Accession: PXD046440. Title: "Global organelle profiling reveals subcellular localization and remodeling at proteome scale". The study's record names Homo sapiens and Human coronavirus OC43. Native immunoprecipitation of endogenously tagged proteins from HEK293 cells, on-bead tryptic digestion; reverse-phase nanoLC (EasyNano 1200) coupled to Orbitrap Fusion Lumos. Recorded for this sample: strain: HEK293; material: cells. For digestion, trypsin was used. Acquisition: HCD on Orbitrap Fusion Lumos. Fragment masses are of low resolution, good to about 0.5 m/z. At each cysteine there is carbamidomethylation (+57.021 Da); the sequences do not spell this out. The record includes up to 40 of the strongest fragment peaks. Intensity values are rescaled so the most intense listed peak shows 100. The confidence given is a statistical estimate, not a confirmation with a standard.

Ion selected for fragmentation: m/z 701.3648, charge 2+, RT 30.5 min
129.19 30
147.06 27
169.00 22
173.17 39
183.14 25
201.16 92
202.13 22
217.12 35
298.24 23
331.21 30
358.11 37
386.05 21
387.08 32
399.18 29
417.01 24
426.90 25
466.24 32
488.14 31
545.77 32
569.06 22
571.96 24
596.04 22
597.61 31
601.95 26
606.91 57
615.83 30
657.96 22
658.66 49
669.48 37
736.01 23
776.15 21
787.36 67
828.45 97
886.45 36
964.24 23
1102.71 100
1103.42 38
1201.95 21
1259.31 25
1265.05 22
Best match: EAVSEVELGGNGLK
ID confidence: 99%
Chemical formula: C59H100N16O23 | Precursor error: +0.2 ppm | Intensity explained: 38% | Cleavages seen: 8 of 13 | Protein's organism: Homo sapiens | Observed mass: 1400.715 Da
Fragment annotation: 129.19 = y1-H2O, 147.06 = y1, 173.17 = a2, 183.14 = b2-H2O, 201.16 = b2, 387.08 = b4, 488.14 = y5, 658.66 = y7, 787.36 = y8, 886.45 = y9, 1102.71 = y11